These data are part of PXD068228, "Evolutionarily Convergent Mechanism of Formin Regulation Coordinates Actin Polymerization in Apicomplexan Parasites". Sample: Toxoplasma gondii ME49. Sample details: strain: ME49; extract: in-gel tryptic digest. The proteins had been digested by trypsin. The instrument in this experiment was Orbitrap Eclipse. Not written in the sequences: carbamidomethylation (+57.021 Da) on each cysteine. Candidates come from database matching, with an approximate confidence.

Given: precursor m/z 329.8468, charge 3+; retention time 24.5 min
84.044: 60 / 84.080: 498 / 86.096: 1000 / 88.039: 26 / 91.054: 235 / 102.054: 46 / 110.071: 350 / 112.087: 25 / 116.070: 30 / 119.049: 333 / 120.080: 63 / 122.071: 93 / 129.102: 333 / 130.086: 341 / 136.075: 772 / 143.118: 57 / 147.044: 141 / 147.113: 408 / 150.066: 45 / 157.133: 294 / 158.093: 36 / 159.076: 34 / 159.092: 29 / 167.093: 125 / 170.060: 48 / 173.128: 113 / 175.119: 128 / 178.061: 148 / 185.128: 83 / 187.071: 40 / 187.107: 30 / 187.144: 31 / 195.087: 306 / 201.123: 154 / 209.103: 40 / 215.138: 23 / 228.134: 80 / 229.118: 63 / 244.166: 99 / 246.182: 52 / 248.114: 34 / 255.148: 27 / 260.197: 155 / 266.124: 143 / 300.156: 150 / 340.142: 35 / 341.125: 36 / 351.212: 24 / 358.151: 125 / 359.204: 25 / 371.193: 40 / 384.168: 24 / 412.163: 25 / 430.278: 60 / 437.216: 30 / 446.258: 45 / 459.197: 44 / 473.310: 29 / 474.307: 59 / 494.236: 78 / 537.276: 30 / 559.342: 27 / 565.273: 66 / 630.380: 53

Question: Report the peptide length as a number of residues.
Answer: Peptide length = 9 residues.

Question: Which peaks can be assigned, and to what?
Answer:
y1: 147.113
y2: 260.197
y4: 446.258
y5: 559.342
y6: 630.380
b3: 358.151
y1-H2O: 129.102
y1-NH3: 130.086
b3-H2O: 340.142
internal AL-CO: 157.133
internal DA-CO: 159.076
internal GH-CO: 167.093
internal AL: 185.128
internal DA: 187.071
internal GH: 195.087
internal LD-CO: 201.123
internal HA: 209.103
internal LD: 229.118
internal GHA: 266.124
internal ALD: 300.156
internal ALDA: 371.193
internal HALD: 437.216
immonium K-NH3: 84.080
immonium L/I: 86.096
immonium D: 88.039
immonium H: 110.071
immonium Y: 136.075

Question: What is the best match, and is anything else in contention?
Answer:
1. YGHALDALK (very strong)

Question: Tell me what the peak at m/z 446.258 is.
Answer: m/z 446.258 is identified as y4, representing the last 4 residues (DALK), charge 1+.

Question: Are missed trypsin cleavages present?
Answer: Missed cleavages: none.

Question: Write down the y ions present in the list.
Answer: y1, y2, y4, y5 and y6.

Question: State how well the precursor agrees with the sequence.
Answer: With a calculated m/z of 329.8468, the error comes to 0.0 ppm.